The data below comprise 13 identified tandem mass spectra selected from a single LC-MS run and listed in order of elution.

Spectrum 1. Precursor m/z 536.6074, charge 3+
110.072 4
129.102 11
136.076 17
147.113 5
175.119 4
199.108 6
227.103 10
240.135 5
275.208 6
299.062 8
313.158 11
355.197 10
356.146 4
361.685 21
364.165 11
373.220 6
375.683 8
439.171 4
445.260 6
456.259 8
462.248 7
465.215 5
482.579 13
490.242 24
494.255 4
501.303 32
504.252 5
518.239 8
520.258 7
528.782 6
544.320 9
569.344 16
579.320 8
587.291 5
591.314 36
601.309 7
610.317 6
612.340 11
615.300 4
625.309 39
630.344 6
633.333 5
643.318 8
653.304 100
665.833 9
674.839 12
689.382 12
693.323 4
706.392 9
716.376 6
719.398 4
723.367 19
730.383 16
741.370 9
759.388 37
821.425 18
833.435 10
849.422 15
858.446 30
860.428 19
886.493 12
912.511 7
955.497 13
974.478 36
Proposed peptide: GREFYPVEEPEKK (0.99)
What each peak is:
129.102	y1-H2O
136.076	Imm-Y
147.113	y1
275.208	y2
355.197	PEK internal
356.146	EEP internal
375.683	b6(2+)
462.248	a4
490.242	b4
501.303	y4
612.340	y5-H2O
625.309	a5
630.344	y5
633.333	y10(2+)
653.304	b5
741.370	y6-H2O
759.388	y6
821.425	a7
849.422	b7
858.446	y7
955.497	y8

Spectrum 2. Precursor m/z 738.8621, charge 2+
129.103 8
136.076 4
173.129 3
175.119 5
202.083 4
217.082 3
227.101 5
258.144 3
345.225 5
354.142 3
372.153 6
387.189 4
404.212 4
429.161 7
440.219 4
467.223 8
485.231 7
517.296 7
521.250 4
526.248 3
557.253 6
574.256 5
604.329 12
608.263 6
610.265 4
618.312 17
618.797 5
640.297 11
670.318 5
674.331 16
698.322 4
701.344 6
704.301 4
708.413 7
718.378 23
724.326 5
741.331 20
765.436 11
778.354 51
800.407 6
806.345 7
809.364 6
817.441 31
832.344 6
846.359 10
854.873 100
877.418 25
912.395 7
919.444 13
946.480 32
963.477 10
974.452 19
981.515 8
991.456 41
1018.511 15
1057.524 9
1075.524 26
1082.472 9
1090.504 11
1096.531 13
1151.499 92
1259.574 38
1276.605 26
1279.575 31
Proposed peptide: LSSNEEVNSLQEK (0.99)
What each peak is:
129.103	y1-H2O
173.129	a2
258.144	y2-H2O
387.189	y3-NH3
404.212	y3
517.296	y4
604.329	y5
701.344	y6-NH3
718.378	y6
741.331	b7-H2O
800.407	y7-NH3
817.441	y7
946.480	y8
1057.524	y9-H2O
1075.524	y9
1259.574	y11-NH3
1276.605	y11
Looks chimeric with: GSGTSIPESDKC(cam)NVC(cam)SGEGLR (3+), giving y1 175.119, b3 202.083, y3 345.225, y7 778.354, y8 877.418, y9 991.456

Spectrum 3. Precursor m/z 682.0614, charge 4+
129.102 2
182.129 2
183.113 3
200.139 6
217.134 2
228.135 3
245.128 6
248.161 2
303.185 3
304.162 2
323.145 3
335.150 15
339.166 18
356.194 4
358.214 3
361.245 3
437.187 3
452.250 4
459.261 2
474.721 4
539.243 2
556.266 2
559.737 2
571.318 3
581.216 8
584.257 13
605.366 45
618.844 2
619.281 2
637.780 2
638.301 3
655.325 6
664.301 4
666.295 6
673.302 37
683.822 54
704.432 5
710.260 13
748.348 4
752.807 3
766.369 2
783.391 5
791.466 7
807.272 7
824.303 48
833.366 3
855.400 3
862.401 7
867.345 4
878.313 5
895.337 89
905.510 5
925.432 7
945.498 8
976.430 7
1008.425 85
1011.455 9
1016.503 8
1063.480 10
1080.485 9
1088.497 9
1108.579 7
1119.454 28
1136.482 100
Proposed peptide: KKAENPDSM(ox)QEDDNDSNSVPFITK (0.90)
What each peak is:
129.102	b2(2+)
248.161	y2
303.185	y5(2+)
361.245	y3
571.318	b5
605.366	y5
637.780	b11(2+)
704.432	y6
752.807	b13(2+)
766.369	b7-NH3
783.391	b7
791.466	y7
867.345	b15(2+)
905.510	y8

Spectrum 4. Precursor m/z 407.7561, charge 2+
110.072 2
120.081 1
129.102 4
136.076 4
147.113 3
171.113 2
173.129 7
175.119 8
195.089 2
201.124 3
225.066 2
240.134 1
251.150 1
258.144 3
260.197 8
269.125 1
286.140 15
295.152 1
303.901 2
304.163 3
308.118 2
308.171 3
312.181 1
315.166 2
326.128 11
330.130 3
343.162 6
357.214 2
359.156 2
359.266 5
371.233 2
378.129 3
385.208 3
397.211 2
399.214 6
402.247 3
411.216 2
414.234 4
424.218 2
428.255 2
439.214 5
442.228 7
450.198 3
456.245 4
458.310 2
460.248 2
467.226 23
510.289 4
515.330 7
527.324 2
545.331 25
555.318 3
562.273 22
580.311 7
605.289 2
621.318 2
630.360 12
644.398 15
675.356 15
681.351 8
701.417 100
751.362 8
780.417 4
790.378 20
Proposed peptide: IGVGEVIK (0.98)
What each peak is:
129.102	y1-H2O
147.113	y1
171.113	b2
260.197	y2
286.140	VGE internal
343.162	GVGE internal
359.266	y3
385.208	VGEV internal
456.245	b5
527.324	y5-H2O
545.331	y5
555.318	b6
644.398	y6
701.417	y7
Looks chimeric with: MGHLVTLYER (3+), giving y1 175.119, y2 304.163, b3 326.128, b4 439.214, y3 467.226, y4 580.311

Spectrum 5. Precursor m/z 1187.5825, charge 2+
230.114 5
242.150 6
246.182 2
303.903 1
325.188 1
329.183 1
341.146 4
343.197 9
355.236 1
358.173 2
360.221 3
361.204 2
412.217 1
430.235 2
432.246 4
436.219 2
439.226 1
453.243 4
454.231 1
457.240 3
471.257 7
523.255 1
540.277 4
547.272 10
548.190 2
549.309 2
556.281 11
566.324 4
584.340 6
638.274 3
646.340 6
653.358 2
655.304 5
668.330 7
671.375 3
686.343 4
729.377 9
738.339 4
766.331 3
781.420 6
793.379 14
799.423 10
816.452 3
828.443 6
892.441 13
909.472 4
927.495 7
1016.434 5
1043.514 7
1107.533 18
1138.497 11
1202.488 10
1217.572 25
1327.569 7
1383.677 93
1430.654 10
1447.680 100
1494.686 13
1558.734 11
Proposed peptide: LQTQLSQQPDQSQVM(ox)VDADVK (0.99)
What each peak is:
230.114	QT internal
242.150	b2
246.182	y2
325.188	b3-H2O
329.183	QLS internal
341.146	QPD internal
343.197	b3
358.173	QTQ internal
361.204	y3
432.246	y4
453.243	b4-H2O
454.231	b4-NH3
457.240	QLSQ internal
471.257	b4
547.272	y5
566.324	b5-H2O
584.340	b5
646.340	y6
653.358	b6-H2O
655.304	PDQSQV internal
671.375	b6
729.377	y7-CH4SO
781.420	b7-H2O
793.379	y7
799.423	b7
828.443	y8-CH4SO
892.441	y8
909.472	b8-H2O
927.495	b8
1107.533	y10
1217.572	y11-H2O
1383.677	y13-CH4SO
1430.654	y13-NH3
1447.680	y13

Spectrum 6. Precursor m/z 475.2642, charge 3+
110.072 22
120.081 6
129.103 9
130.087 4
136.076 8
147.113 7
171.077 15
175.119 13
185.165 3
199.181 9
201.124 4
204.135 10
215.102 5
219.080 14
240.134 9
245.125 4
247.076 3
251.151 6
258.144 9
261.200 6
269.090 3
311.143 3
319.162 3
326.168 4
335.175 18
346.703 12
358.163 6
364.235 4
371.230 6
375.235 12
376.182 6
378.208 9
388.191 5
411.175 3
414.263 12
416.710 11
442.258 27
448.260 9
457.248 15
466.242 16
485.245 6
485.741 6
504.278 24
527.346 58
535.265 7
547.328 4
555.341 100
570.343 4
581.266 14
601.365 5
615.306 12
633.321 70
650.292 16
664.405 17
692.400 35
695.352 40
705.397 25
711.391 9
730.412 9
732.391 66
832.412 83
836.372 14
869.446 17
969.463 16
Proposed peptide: RWVIHVEEISR (0.99)
What each peak is:
110.072	Imm-H
175.119	y1
201.124	IS internal
245.125	y2-NH3
251.151	IH internal
346.703	b5(2+)
358.163	VEE internal
375.235	y3
414.263	a3
442.258	b3
504.278	y4
527.346	a4
555.341	b4
615.306	y5-H2O
633.321	y5
664.405	a5
692.400	b5
732.391	y6
869.446	y7

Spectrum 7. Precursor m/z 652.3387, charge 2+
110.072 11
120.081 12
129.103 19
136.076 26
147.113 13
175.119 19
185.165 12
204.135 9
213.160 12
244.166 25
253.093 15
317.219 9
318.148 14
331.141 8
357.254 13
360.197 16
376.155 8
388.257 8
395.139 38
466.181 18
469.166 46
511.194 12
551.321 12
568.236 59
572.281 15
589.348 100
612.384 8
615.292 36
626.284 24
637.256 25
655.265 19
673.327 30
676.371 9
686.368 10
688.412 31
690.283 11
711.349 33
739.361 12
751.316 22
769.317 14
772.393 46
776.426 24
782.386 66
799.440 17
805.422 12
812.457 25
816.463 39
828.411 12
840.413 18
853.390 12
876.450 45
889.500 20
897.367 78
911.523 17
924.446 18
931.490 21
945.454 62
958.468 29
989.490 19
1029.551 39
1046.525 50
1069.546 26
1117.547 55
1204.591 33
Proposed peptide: VSADDQVPFAVR (0.99)
What each peak is:
120.081	Imm-F
175.119	y1
589.348	y5
688.412	y6
799.440	y7-NH3
816.463	y7
931.490	y8
1046.525	y9
1117.547	y10
1204.591	y11

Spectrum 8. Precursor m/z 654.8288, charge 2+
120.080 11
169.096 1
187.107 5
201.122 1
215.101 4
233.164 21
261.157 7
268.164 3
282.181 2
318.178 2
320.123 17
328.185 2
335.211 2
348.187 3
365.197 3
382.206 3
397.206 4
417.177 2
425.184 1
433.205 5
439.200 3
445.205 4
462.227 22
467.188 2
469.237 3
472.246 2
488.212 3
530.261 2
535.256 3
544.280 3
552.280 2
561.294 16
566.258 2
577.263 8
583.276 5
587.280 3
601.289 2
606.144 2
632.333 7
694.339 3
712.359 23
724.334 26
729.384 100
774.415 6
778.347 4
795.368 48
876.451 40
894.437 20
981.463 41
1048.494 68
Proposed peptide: DVLSVAFSSNNR (0.99)
What each peak is:
120.080	Imm-F
187.107	a2
215.101	b2
318.178	VAF internal
328.185	b3
397.206	b4-H2O
577.263	y5
724.334	y6
778.347	y7-NH3
795.368	y7
894.437	y8
981.463	y9

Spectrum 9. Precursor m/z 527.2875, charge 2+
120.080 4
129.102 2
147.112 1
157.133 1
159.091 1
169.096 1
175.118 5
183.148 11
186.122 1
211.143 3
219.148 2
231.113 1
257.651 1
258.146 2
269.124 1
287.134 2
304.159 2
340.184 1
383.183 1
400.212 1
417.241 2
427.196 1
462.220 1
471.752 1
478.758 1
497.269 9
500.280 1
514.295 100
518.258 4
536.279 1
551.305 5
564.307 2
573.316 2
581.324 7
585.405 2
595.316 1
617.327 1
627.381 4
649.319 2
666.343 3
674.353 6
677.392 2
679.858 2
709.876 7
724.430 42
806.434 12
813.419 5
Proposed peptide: (pyro)-QFAPIPIER (0.99)
What each peak is:
120.080	Imm-F
169.096	AP internal
175.118	y1
183.148	PI-CO internal
211.143	PI internal
231.113	a2
257.651	y4(2+)
287.134	y2-NH3
304.159	y2
340.184	PIE internal
400.212	y3-NH3
417.241	y3
427.196	b4
497.269	y4-NH3
514.295	y4
627.381	y5
724.430	y6

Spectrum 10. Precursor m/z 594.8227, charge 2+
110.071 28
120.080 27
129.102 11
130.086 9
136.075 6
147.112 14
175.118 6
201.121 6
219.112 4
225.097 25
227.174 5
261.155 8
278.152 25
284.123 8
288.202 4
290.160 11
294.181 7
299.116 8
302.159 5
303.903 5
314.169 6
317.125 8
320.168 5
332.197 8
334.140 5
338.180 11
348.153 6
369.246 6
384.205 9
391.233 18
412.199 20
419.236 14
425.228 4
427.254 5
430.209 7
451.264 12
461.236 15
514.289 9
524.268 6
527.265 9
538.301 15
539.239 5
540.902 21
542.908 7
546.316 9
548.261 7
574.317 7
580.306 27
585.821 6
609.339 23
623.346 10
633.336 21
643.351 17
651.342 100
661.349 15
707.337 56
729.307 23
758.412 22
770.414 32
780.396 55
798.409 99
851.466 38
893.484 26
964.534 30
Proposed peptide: HSLLEAFLMK (0.99)
What each peak is:
110.071	Imm-H
120.080	Imm-F
129.102	y1-H2O
130.086	y1-NH3
147.112	y1
201.121	SL internal
219.112	AF internal
225.097	b2
227.174	LL internal
278.152	y2
314.169	LEA internal
320.168	b3-H2O
332.197	AFL internal
338.180	b3
348.153	EAF internal
391.233	y3
427.254	LLEA internal
451.264	b4
461.236	LEAF internal
538.301	y4
580.306	b5
585.821	parent-H2O(2+)
609.339	y5
623.346	a6
633.336	b6-H2O
651.342	b6
770.414	a7
780.396	b7-H2O
798.409	b7
851.466	y7
893.484	b8-H2O
Looks chimeric with: QGMLPLTFADPADYNK (3+), giving y2 261.155, b3 317.125, b4 430.209, b5 527.265, y4 539.239

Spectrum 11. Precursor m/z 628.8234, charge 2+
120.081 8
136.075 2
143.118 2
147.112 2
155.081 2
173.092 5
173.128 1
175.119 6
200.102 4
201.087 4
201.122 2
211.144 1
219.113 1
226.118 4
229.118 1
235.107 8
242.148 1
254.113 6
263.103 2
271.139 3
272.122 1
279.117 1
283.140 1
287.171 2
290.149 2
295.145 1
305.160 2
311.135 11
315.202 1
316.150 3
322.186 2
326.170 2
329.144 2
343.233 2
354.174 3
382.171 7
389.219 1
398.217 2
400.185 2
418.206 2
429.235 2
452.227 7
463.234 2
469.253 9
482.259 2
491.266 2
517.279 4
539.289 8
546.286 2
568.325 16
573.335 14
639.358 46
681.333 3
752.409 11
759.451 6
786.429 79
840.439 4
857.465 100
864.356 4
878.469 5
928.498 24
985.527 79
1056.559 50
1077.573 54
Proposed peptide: EAAGAAFAVFFR (0.99)
What each peak is:
120.081	Imm-F
173.092	a2
175.119	y1
200.102	AAG internal
201.087	b2
219.113	AF internal
254.113	b3-H2O
271.139	AAGA internal
272.122	b3
290.149	AAF internal
295.145	FF internal
305.160	y2-NH3
311.135	b4-H2O
322.186	y2
329.144	b4
382.171	b5-H2O
389.219	AFAV internal
400.185	b5
429.235	y7(2+)
452.227	y3-NH3
469.253	y3
568.325	y4
639.358	y5
786.429	y6
840.439	y7-NH3
857.465	y7
928.498	y8
985.527	y9
1056.559	y10

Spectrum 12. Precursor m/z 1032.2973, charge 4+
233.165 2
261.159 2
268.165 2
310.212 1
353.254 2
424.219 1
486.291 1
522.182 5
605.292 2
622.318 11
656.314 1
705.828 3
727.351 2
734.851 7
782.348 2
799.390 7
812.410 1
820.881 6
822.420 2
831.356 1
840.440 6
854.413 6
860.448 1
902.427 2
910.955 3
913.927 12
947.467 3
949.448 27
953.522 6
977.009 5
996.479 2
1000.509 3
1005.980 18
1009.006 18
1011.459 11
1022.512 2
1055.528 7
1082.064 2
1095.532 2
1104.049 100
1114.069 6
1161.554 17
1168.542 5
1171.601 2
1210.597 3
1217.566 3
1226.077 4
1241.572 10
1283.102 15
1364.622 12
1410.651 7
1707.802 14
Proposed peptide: LPGISETAAIFAGVDVTKEPIPVLPTVHYNM(ox)GGIPTNYK (0.90)
What each peak is:
268.165	b3
310.212	IPV internal
424.219	y3
605.292	y5-NH3
622.318	y5
705.828	y12(2+)
822.420	b9-H2O
840.440	b9
854.413	y15(2+)
902.427	y16-NH3(2+)
910.955	y16(2+)
953.522	b10
977.009	y18-CH4SO(2+)
996.479	y9
1000.509	y18-NH3(2+)
1009.006	y18(2+)
1114.069	y20(2+)
1410.651	y12
1707.802	y15

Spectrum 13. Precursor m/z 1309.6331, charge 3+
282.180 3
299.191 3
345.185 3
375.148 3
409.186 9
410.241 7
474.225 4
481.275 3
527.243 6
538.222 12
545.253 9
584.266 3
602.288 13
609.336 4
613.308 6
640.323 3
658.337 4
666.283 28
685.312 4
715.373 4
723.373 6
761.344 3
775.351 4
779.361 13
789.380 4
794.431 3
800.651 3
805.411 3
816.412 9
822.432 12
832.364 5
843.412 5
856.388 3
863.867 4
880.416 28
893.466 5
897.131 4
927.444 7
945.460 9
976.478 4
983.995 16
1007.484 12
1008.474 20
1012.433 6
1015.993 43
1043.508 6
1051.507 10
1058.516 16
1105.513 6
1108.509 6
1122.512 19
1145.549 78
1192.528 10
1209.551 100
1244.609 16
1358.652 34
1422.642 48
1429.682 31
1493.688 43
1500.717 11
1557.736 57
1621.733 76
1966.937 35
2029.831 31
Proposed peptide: GISSEAISEAYSAFQQGVAPALQGAANVSNQTIQESM(ox)R (0.90)
What each peak is:
282.180	PAL internal
345.185	y3-CH4SO
375.148	SSEA internal
409.186	y3
474.225	b5
527.243	b6-H2O
538.222	y4
545.253	b6
602.288	y5-CH4SO
640.323	b7-H2O
658.337	b7
666.283	y5
715.373	y6-CH4SO
761.344	y6-H2O
779.361	y6
816.412	y7-CH4SO
856.388	b9-H2O
880.416	y7
927.444	b10-H2O
945.460	b10
983.995	y19-CH4SO(2+)
1007.484	y19-NH3(2+)
1008.474	y8
1015.993	y19(2+)
1051.507	y20(2+)
1058.516	y9-CH4SO
1108.509	b11
1122.512	y9
1145.549	y10-CH4SO
1192.528	y10-NH3
1209.551	y10
1244.609	y11-CH4SO
1358.652	y12-CH4SO
1422.642	y12
1493.688	y13
1621.733	y15

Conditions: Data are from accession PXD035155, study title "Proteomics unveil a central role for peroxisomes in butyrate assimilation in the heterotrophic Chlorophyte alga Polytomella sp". This one is from Polytomella sp. SAG 198.80. Sample details: strain: SAG 198.80; material: cells; medium: HAP medium with acetate (1 gC/L); time: exponential growth phase. Peptides were generated by digestion with trypsin. Instrument = Q Exactive HF.